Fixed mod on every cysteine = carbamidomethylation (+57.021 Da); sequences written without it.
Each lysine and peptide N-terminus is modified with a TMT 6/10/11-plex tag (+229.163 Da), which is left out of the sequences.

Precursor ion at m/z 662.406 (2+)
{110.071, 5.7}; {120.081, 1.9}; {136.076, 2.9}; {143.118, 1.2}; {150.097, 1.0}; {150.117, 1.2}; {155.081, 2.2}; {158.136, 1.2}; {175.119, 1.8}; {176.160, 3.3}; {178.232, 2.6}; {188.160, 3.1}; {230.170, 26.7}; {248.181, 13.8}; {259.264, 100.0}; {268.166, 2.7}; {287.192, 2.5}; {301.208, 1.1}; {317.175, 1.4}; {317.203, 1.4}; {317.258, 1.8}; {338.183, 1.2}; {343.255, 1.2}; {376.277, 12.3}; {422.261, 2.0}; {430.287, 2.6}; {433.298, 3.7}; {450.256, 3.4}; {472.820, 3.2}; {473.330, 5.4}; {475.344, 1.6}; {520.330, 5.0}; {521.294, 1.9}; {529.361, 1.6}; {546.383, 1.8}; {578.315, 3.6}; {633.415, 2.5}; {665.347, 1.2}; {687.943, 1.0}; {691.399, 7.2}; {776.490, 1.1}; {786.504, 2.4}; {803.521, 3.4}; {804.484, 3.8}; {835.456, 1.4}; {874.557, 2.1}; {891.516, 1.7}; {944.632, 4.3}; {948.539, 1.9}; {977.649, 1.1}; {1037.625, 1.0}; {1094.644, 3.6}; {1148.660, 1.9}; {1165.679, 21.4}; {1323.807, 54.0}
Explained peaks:
376.28 y1+
546.38 y3+
1037.63 y7+
287.19 b1+
665.35 b4+
835.46 b6+
948.54 b7+
529.36 y3-NH3+
1323.81 parent+
136.08 imm(Y)
230.17 intact tag
ID: GNYTLGIK (prob. 75%); GYNTLGIK (prob. 15%)
The order of two neighbouring residues is in doubt.
Neutral mass: 1322.797 Da

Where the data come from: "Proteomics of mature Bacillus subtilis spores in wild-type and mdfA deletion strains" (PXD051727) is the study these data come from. The origin of the sample is Bacillus subtilis PY79. Conditions of this sample: strain: PY79; material: mature spores; extract: high pH reversed-phase peptide fraction; fraction: 6. Proteolysis was carried out with trypsin. For these measurements the instrument was Orbitrap Fusion.